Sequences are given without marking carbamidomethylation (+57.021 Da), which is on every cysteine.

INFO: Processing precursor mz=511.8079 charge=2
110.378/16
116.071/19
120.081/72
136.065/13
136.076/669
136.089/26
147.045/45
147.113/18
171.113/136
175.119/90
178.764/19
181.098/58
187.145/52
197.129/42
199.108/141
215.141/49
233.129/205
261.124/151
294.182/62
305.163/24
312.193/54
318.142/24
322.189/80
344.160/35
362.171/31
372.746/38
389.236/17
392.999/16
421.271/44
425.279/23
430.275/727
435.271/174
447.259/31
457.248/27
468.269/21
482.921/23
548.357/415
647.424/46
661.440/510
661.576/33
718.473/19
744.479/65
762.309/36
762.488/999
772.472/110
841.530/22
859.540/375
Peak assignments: 175.119 is y1, 435.271 is y3, 548.357 is y4, 661.440 is y5, 199.108 is b2, 362.171 is b3, 181.098 is b2-18, 344.160 is b3-18, 457.248 is b4-18, 171.113 is a2, 120.081 is Imm-F, 136.076 is Imm-Y
Leading candidate: TPYLLFIR
Posterior probability: 90%
Modified residues: none
Monoisotopic mass: 1021.5961 Da
Backbone bonds with an ion: 5 of 7
Measured neutral mass: 1021.601 Da
Residues whose order the peaks leave open: T1-P2, F6-I7

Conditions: This one is from Mus musculus. Sample conditions: material: primary myoblasts; genotype: floxed control (Tnf flox); time: 2 days differentiation; extract: cytoplasmic protein fraction. The digesting enzyme was trypsin. How were the spectra acquired? On Orbitrap Exploris 480, using HCD.